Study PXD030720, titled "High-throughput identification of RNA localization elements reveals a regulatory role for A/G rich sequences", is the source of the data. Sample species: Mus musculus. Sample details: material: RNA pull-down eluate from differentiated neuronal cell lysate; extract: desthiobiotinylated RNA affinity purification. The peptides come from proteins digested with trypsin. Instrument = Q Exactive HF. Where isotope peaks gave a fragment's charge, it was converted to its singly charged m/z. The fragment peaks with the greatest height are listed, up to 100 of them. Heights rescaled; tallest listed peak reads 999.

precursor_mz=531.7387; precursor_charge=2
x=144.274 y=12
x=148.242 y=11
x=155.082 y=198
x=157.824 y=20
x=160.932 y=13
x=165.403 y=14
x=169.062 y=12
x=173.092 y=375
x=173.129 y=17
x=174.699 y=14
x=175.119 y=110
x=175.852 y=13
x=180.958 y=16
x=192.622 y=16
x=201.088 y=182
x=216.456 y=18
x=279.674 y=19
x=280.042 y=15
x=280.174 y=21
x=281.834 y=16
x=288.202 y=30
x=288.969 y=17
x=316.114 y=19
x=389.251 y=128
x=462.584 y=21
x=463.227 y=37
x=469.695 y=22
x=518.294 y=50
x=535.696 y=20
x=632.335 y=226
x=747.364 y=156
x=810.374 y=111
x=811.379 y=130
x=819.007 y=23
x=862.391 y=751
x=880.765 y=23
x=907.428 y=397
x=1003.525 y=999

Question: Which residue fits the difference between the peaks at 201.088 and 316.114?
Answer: Between the peaks lies a gap of 115.026, matching aspartate (D), for which the residue mass is 115.027.

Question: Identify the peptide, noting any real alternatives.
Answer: AEDDNETLR (very high, 99%)

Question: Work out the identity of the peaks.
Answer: 173.092 -> a2, 175.119 -> y1, 201.088 -> b2, 288.202 -> y2, 316.114 -> b3, 389.251 -> y3, 518.294 -> y4, 632.335 -> y5, 747.364 -> y6, 862.391 -> y7

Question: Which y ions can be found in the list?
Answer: y1, y2, y3, y4, y5, y6 and y7.

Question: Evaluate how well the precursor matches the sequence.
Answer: Taking 531.7385 as the calculated m/z, the error equals +0.3 ppm.

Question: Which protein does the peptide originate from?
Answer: Microtubule cross-linking factor 1 (Mtcl1, Q3UHU5), residues 441 to 449.

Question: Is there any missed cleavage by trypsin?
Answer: No site was missed.